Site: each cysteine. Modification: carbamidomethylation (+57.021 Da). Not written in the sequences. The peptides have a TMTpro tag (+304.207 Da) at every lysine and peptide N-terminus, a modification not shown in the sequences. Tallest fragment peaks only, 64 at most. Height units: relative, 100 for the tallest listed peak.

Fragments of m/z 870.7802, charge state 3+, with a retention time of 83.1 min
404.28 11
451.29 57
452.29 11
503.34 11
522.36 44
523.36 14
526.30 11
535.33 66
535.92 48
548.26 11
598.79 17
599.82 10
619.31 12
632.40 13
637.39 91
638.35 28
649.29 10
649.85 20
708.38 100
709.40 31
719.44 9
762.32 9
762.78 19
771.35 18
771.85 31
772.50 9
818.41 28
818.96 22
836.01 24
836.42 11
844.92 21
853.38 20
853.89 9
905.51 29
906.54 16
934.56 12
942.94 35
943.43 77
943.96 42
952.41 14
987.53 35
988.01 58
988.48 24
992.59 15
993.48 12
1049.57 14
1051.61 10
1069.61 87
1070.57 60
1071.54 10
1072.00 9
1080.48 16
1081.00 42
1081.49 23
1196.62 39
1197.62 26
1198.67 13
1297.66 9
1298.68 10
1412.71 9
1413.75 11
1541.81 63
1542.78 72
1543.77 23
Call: VVESWSGFTDEPTYADAK, 0.99
Modifications: only the fixed ones
Molecular formula: C106[13C]14H178N22[15N]4O38
Bond coverage: 15 of 17
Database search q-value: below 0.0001
Protein match: ATP synthase gamma chain (atpG, A0A291QG19)
Species: Streptomyces formicae
Measured neutral mass: 2609.319 Da
Residues the ladder does not order: P12-Y14
Peaks accounted for:
  451.29 y(1)+
  522.36 y(2)+
  637.39 y(3)+
  708.38 y(4)+
  1069.61 y(7)+
  535.33 y(7)++
  1198.67 y(8)+
  853.89 y(13)++
  404.28 b(1)+
  503.34 b(2)+
  632.40 b(3)+
  719.44 b(4)+
  905.51 b(5)+
  992.59 b(6)+
  1049.57 b(7)+
  1196.62 b(8)+
  1297.66 b(9)+
  649.29 b(9)++
  1412.71 b(10)+
  1541.81 b(11)+
  771.85 b(11)++
  952.41 b(14)++
  987.53 b(15)++
  1081.00 b(17)++
  619.31 y(3)-H2O+
  1051.61 y(7)-H2O+
  942.94 b(14)-H2O++
  452.29 y(1)+ isotope
  523.36 y(2)+ isotope
  638.35 y(3)+ isotope
  709.40 y(4)+ isotope
  906.54 b(5)+ isotope
  1070.57 y(7)+ isotope
  1197.62 b(8)+ isotope
  1542.78 b(11)+ isotope

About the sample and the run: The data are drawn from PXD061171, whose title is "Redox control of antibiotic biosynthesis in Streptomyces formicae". Organism of origin: Streptomyces formicae. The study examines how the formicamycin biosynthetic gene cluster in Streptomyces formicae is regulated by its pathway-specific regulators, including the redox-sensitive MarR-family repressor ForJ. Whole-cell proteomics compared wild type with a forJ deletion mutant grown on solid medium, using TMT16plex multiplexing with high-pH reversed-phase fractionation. Conditions of this sample: material: whole-cell biomass; medium: SFM agar; time: 5 days growth. Proteolysis was carried out with trypsin. Tandem mass spectra were obtained on Orbitrap Eclipse by means of CID fragmentation. Fragment m/z values are accurate only to about 0.5.